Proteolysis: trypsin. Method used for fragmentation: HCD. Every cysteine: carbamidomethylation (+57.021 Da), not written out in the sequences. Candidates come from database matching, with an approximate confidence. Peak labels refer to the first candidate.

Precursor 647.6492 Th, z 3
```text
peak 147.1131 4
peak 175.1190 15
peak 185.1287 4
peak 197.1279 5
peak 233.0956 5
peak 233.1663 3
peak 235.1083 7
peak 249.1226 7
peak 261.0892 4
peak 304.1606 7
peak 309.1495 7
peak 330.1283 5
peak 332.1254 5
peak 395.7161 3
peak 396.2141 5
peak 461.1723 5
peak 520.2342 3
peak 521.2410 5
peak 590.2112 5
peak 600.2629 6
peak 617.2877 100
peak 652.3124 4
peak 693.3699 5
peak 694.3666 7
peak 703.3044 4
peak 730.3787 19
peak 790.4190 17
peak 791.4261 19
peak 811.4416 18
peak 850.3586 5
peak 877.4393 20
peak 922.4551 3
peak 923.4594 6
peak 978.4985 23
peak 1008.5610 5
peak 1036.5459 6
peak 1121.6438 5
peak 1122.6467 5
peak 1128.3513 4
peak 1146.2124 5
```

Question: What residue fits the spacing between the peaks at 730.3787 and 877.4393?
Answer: The interval measures 147.0606 and matches phenylalanine (F), residue mass 147.0684.

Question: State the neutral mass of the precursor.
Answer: 1939.926 Da; that is (m/z − 1.00728) times 3.

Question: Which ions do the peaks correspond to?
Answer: 175.12 (y1) | 304.16 (y2) | 520.23 (y4) | 617.29 (y5) | 309.15 (y5 2+) | 730.38 (y6) | 877.44 (y7) | 978.50 (y8) | 261.09 (b2) | 332.13 (b3) | 461.17 (b4) | 590.21 (b5) | 703.30 (b6) | 850.36 (b7) | 600.26 (y5-NH3) | 233.10 (a2) | 249.12 (internal-TF) | 330.13 (internal-EAE)

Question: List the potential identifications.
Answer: MEAEELFLTFLPSEER (very high)

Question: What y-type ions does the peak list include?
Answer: y1, y2, y4, y5, y6, y7 and y8.

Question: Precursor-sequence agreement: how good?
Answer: That is an error of +1.1 ppm, since the calculated m/z is 647.6485.

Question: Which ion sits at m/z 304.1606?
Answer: The peak at m/z 304.1606 belongs to y2, i.e. the last 2 residues (ER), charge 1+.

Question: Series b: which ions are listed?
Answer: b2, b3, b4, b5, b6 and b7.